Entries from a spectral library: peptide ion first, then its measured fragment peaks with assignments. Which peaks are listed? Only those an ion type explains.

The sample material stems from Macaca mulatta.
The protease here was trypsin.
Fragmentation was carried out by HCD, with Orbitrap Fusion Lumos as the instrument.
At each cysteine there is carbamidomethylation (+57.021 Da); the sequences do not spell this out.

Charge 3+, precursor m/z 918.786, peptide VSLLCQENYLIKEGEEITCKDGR
173.128  173 (SL-CO internal)
187.108  209 (b2)
201.124  184 (SL internal)
232.141  521 (y2)
282.182  999 (b3-H2O)
289.097  149 (CQ internal)
300.191  244 (b3)
385.281  163 (a4)
413.279  144 (b4)
635.293  102 (y5)
711.339  232 (y12²⁺)
736.347  282 (y6)
824.410  101 (b14²⁺)
849.433  202 (y7)
978.466  129 (y8)
1027.486  260 (y17²⁺)
1083.009  282 (y18-NH3²⁺)
1091.525  281 (y18²⁺)
1092.031  423 (y18²⁺ M+1)
1107.517  186 (b9)
1163.031  299 (y19-NH3²⁺)
1164.532  451 (y10)
1171.543  820 (y19²⁺)
1228.079  397 (y20²⁺)
1293.574  369 (y11)
1421.674  469 (y12)
1534.750  184 (y13)
1647.856  174 (b14)
Confidence: firm, 99%

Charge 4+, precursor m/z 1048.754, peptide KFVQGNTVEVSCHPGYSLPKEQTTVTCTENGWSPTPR
226.155  88 (PK internal)
272.173  141 (y2)
276.172  83 (b2)
357.227  63 (b3-H2O)
375.241  130 (b3)
470.273  267 (y4)
503.304  63 (b4)
557.307  328 (y5)
685.353  76 (PKEQTT internal)
743.388  135 (y6)
743.862  114 (b13²⁺)
744.367  197 (b13²⁺ M+1)
800.408  268 (y7)
874.477  89 (b8)
902.429  78 (b16²⁺)
914.451  374 (y8)
936.943  80 (b17-H2O²⁺)
937.447  119 (b17-H2O²⁺ M+1)
945.942  107 (b17²⁺)
993.484  203 (b18-H2O²⁺)
1002.488  293 (b18²⁺)
1043.491  233 (y9)
1044.496  236 (p-NH3⁴⁺)
1095.010  81 (y19²⁺)
1095.517  160 (y19²⁺ M+1)
1102.585  102 (b10)
1144.540  348 (y10)
1189.630  74 (b11)
1230.567  77 (y33³⁺)
1304.573  453 (y11)
1349.652  174 (b12)
1353.651  223 (y24²⁺)
1354.148  431 (y24²⁺ M+1)
1387.617  68 (y12-H2O)
1388.592  139 (y12-NH3)
1405.618  999 (y12)
1486.712  219 (b13)
1504.687  335 (y13)
1605.738  202 (y14)
1706.800  133 (y15)
Confidence: firm, 99%

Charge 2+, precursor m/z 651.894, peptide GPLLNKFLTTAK
120.081  999 (immonium F)
127.086  226 (a2)
129.102  627 (y1-H2O)
130.086  144 (y1-NH3)
147.113  330 (y1)
155.082  345 (b2)
218.151  122 (y2)
240.170  111 (a3)
268.166  312 (b3)
319.199  116 (y3)
420.249  162 (y4)
623.382  135 (b6)
643.386  138 (p-NH3²⁺)
680.405  125 (y6)
808.497  110 (y7)
922.536  547 (y8)
1035.620  301 (y9)
1148.712  151 (y10)
Confidence: firm, 99%

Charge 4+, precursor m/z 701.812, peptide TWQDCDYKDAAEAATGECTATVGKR
159.092  231 (immonium W)
173.093  80 (AT internal)
175.120  212 (y1)
187.071  88 (DA internal)
201.087  100 (AE internal)
260.140  999 (a2)
288.135  580 (b2)
360.235  238 (y3)
459.305  148 (y4)
539.769  133 (y10²⁺)
560.350  260 (y5)
590.298  301 (y11²⁺)
625.815  198 (y12²⁺)
631.390  295 (y6)
642.264  142 (b10²⁺)
732.444  318 (y7)
892.471  418 (y8)
1021.527  193 (y9)
1078.536  595 (y10)
1179.578  515 (y11)
Confidence: firm, 99%